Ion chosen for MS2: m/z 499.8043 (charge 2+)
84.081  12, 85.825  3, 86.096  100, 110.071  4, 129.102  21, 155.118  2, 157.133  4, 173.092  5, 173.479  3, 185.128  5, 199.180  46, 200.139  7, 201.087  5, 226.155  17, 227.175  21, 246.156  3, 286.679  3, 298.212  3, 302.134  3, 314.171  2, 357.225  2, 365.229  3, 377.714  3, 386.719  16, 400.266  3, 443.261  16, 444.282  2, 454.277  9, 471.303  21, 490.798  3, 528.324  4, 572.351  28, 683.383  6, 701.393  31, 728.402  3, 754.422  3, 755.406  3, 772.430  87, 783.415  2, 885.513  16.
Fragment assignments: 84.081 -> imm(K-NH3), 86.096 -> imm(L/I), 157.133 -> int(LA-CO), 173.092 -> int(AE-CO), 185.128 -> int(LA), 199.180 -> a2, 201.087 -> int(AE), 226.155 -> int(PK), 227.175 -> b2, 246.156 -> y2, 286.679 -> y5²⁺, 298.212 -> b3, 302.134 -> int(AET), 314.171 -> int(LAE), 357.225 -> y3-NH3, 377.714 -> y7-H2O²⁺, 386.719 -> y7²⁺, 443.261 -> y8²⁺, 454.277 -> y4-NH3, 471.303 -> y4, 490.798 -> prec-H2O²⁺, 572.351 -> y5, 683.383 -> y6-H2O, 701.393 -> y6, 754.422 -> y7-H2O, 755.406 -> y7-NH3, 772.430 -> y7, 885.513 -> y8
Proposed sequence: ILAETPKRA (confidence 0.99)
Mods: none
Mass error: +2.0 ppm
Share of listed intensity explained: 89%
Backbone bonds with an ion: 6 of 8
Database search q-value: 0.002
Protein: Mitochondrial 2-oxodicarboxylate carrier (SLC25A21, Q9BQT8)
Taxon: Homo sapiens
Precursor neutral mass: 997.594 Da
Stretches of unproven order: P6-K7, R8-A9

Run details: The sample analysed here came from Homo sapiens. The workflow contained no protease digestion step. MS instrument: Orbitrap Fusion | fragmentation: HCD.